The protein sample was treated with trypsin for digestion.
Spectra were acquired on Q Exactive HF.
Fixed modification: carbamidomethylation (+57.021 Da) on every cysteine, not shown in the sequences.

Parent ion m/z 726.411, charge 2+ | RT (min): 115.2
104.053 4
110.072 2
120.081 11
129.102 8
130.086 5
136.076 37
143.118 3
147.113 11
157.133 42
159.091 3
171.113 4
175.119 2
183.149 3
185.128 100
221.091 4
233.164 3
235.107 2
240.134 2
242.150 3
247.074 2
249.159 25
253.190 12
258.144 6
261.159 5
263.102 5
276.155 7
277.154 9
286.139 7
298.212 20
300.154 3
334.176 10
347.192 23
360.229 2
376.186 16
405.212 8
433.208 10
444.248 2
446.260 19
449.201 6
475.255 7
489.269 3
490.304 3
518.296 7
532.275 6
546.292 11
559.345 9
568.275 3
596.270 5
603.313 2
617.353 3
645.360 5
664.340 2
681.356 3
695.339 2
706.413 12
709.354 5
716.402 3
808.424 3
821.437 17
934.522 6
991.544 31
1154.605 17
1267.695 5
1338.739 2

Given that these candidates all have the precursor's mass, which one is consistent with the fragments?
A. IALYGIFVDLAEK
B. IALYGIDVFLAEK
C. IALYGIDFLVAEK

Choice C (IALYGIDFLVAEK). The b and y ions that match come to 12 for A, 13 for B and 15 for C.

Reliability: 99%
Identified fragments: 120.081 imm. F, 129.102 y1-H2O, 130.086 y1-NH3, 136.076 imm. Y, 143.118 int. GI-CO, 147.113 y1, 157.133 a2, 171.113 int. GI, 185.128 b2, 221.091 int. YG, 233.164 int. FL-CO, 235.107 int. DF-CO, 249.159 int. LY-CO, 258.144 y2-H2O, 261.159 int. FL, 263.102 int. DF, 276.155 y2, 277.154 int. LY, 286.139 int. GID, 298.212 b3, 300.154 int. VAE, 334.176 int. LYG, 347.192 y3, 360.229 int. FLV, 376.186 int. IDF, 405.212 int. ALYG, 433.208 int. GIDF, 446.260 y4, 449.201 int. YGID, 475.255 int. DFLV, 489.269 int. IDFL, 490.304 a5, 518.296 b5, 559.345 y5, 706.413 y6, 821.437 y7, 934.522 y8, 991.544 y9, 1154.605 y10, 1267.695 y11, 1338.739 y12